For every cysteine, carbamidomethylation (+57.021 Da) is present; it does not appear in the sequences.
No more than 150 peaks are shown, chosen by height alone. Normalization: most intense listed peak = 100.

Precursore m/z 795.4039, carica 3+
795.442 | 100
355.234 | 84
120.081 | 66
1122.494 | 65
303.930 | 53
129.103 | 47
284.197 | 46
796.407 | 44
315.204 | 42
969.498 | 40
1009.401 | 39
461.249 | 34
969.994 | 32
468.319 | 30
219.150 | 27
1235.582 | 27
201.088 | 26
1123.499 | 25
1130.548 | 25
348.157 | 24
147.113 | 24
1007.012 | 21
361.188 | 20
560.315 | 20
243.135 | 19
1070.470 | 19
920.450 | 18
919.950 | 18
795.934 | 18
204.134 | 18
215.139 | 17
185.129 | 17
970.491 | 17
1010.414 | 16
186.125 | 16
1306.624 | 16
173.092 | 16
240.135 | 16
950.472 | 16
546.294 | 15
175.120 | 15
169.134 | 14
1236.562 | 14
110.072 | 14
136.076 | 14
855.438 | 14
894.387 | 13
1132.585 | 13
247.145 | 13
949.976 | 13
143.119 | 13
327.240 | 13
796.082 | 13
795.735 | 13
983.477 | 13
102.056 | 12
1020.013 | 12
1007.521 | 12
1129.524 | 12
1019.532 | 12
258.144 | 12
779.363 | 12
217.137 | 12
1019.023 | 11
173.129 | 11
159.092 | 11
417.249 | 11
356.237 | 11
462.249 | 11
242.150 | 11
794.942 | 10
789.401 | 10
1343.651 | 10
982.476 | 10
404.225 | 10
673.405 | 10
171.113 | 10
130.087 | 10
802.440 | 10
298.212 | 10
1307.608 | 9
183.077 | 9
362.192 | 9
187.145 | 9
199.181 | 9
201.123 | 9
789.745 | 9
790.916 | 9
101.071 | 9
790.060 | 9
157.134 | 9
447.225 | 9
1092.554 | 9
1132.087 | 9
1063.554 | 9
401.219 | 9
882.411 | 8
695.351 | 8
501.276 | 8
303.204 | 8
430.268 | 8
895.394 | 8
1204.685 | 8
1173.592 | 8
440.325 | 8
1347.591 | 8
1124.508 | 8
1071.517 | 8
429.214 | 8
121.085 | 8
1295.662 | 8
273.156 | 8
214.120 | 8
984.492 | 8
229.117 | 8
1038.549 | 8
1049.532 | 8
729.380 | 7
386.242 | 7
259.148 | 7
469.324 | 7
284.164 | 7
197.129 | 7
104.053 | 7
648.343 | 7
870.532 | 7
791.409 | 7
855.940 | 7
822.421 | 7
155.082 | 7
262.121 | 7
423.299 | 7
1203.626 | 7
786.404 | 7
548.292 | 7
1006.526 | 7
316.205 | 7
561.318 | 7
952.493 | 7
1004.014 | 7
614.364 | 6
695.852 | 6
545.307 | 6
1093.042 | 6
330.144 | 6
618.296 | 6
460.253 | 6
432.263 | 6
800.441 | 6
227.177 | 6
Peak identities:
147.113,y1 +K
315.204,y3 +PA
501.276,y4 +W
614.364,y5 +L
729.380,y6 +D
800.441,y7 +A
1038.549,y9 +TH
1295.662,y11 +KE
648.343,y11^2
790.916,y13^2 +WV
855.438,y14^2 +E
919.950,y15^2 +E
969.498,y16^2 +V
1019.023,y17^2 +V
1092.554,y18^2 +F
201.088,b2 +EA
348.157,b3 +F
447.225,b4 +V
546.294,b5 +V
129.103,y1-H2O
130.087,y1-NH3
201.123,y2-NH3
460.253,y8-H2O^2
183.077,b2-H2O
330.144,b3-H2O
429.214,b4-H2O
1071.517,b9-H2O
102.056,a1
173.092,a2
789.401,prec-H2O^3
110.072,immonium H
120.081,immonium F
159.092,immonium W
121.085,immonium F iso1
316.205,y3 iso1
855.940,y14^2 iso1
920.450,y15^2 iso1
969.994,y16^2 iso1
970.491,y16^2 iso2
1019.532,y17^2 iso1
Likeliest peptide: EAFVVEEWVKETHADLWPAK, probability 99%
Modified residues: none | Matched intensity: 28% | Bond coverage: 14 of 19 | Measured neutral mass: 2383.190 Da | Stretches of unproven order: E1-A2, W8-V9, K10-E11, T12-H13, P18-A19
Another precursor seems to contribute: GIIAILDDACMNVGK, charge 2, m/z 795.41; its peaks: b2 171.113, y2 204.134, b3 284.197, y3 303.204, b4 355.234, y4 417.249, b5 468.319, y8 894.387, y10 1122.494, y11 1235.582, y12 1306.624

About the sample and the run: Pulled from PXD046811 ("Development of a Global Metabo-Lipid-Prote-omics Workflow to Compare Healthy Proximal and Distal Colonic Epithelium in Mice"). Derived from Mus musculus. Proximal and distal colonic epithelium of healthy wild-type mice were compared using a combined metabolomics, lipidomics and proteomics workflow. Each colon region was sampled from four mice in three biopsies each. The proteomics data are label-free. Enzyme: trypsin. Precursors were fragmented using HCD; instrument: Q Exactive HF-X.